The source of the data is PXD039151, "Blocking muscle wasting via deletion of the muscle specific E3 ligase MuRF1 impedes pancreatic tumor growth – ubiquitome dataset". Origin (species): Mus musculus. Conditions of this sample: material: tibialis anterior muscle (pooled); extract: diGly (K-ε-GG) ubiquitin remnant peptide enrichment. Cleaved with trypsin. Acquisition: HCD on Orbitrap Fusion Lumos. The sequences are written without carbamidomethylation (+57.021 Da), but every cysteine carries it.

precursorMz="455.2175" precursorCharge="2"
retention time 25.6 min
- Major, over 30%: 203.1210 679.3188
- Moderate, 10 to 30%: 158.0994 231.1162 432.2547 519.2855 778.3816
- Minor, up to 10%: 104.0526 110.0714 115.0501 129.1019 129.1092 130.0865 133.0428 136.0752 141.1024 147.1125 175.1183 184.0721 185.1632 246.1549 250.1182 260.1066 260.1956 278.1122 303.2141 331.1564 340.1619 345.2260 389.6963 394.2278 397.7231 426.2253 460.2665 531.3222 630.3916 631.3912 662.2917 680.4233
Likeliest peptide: MVCSSVAR (0.99)
Chemical formula: C35H64N12O12S2 | Precursor error: -0.4 ppm | Share of listed intensity explained: 74% | Cleavages seen: 7 of 7 | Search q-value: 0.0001 | From protein: Titin (Ttn, A2ASS6) | Measured neutral mass: 908.420 Da
What each peak is:
679.32: y6
203.12: a2
519.29: y5
778.38: y7
231.12: b2
432.25: y4
175.12: y1
104.05: imm M
133.04: imm C(cam)
340.16: y6 2+
662.29: y6-NH3
246.15: y2
345.23: y3
260.11: internal-VC
331.16: y6-H2O 2+
389.70: y7 2+